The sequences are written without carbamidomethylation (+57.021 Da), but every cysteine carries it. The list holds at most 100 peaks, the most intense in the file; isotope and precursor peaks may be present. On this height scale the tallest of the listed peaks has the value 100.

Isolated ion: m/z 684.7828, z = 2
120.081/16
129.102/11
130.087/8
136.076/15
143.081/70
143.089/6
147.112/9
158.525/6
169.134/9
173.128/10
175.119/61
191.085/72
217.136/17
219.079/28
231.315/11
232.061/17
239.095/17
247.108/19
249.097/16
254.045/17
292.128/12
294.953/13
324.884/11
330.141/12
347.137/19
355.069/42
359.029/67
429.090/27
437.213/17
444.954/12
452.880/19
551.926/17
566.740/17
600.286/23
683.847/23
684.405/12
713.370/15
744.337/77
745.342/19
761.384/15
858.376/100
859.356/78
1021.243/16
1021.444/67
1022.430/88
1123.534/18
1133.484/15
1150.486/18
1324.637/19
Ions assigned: 175.119 = y1; 437.213 = y3; 600.286 = y4; 744.337 = y6; 859.356 = y7; 1022.430 = y8; 1150.486 = y9; 219.079 = b2; 347.137 = b3; 566.740 = y9-H2O^2; 191.085 = a2; 292.128 = internal-QY; 120.081 = immonium F; 136.076 = immonium Y; 745.342 = y6 M+1
Hits:
* SMQYN[Deamidated]GSYFDR (almost certain, 98%)
Chemical formula: C59H81N15O21S | Theoretical neutral mass: 1367.5452 Da | Mass error: +4.3 ppm | Share of listed intensity explained: 42% | Cleavages seen: 7 of 10 | Source protein: DNA fragmentation factor subunit beta (DFFB, O76075) | Protein positions: 199-209 | Precursor neutral mass: 1367.551 Da | Residues whose order the peaks leave open: S1-M2, G6-S7, F9-D10

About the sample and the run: This one is from Homo sapiens. Protein digestion was performed with trypsin. Fragmented using HCD.